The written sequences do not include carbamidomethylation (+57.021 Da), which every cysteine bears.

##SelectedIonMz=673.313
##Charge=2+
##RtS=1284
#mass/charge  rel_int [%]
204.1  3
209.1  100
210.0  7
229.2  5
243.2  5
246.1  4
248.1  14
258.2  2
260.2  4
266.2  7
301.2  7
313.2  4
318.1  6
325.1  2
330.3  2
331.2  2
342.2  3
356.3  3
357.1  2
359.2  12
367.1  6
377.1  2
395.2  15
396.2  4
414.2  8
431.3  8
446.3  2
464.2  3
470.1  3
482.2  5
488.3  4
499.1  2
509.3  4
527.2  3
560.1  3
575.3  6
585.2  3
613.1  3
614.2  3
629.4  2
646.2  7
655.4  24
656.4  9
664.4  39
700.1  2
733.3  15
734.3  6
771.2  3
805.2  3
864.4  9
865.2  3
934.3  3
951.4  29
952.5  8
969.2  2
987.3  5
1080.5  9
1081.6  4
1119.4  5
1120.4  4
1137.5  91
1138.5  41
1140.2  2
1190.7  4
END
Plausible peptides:
1. HAGESMSASEIAR	99%
Modified residues: none | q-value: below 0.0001 | Organism: Bacillus subtilis | Residues whose order the peaks leave open: H1-A2, S7-A8, A12-R13
Ion assignments: 246.1: y2 | 359.2: y3 | 488.3: y4 | 575.3: y5 | 733.3: y7 | 864.4: y8 | 951.4: y9 | 1080.5: y10 | 1137.5: y11 | 209.1: b2 | 266.2: b3 | 395.2: b4 | 482.2: b5 | 229.2: y2-NH3 | 342.2: y3-NH3 | 629.4: y6-NH3 | 1119.4: y11-H2O | 248.1: b3-H2O | 377.1: b4-H2O | 464.2: b5-H2O | 585.2: a6 | 664.4: parent-H2O 2+ | 396.2: b4 isotope | 734.3: y7 isotope | 865.2: y8 isotope | 952.5: y9 isotope | 1081.6: y10 isotope | 1138.5: y11 isotope

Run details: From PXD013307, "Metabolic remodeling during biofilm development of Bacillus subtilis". Sample organism: Bacillus subtilis subsp. subtilis NCIB 3610 = ATCC 6051 = DSM 10. Time-resolved study of metabolic remodeling during pellicle biofilm development in Bacillus subtilis, combining metabolomics, transcriptomics and proteomics. Biofilm cells were sampled at time points from 8 to 32 hours of growth; these runs are proteomic analyses of late biofilm time points. Recorded for this sample: strain: NCIB 3610; material: pellicle biofilm cells; time: 32 h. Protease for the digest: trypsin. The data were collected using HCD fragmentation. Fragment masses are of low resolution, good to about 0.5 m/z.